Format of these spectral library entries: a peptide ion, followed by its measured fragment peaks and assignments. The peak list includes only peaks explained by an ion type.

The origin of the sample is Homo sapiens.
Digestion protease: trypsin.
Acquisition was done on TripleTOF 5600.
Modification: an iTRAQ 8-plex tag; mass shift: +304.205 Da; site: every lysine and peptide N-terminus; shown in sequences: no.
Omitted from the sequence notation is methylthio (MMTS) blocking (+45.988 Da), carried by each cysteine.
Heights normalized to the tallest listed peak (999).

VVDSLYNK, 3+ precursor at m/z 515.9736
136.077	999	immonium Y
305.212	485	intact tag
376.290	117	a1
404.284	612	b1
451.314	715	y1
503.349	163	b2
548.336	208	y2-NH3
565.361	277	y2
618.373	297	b3
687.408	374	b4-H2O
728.417	231	y3
800.469	138	b5-H2O
818.498	94	b5
Reliability: 0.99

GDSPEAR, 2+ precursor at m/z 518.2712
158.090	97	y1-NH3
175.120	343	y1
185.090	54	internal-SP
199.106	64	internal-PE-CO
227.102	54	internal-PE
229.131	86	y2-NH3
246.156	691	y2
362.227	54	b1
455.226	96	y4-NH3
472.255	64	y4
477.260	633	b2
536.298	44	a3
541.270	78	y5-H2O
546.277	65	b3-H2O
559.284	999	y5
564.286	250	b3
657.291	43	y6-NH3
661.351	32	b4
674.302	43	y6
762.390	96	a5
790.381	337	b5
Reliability: 0.99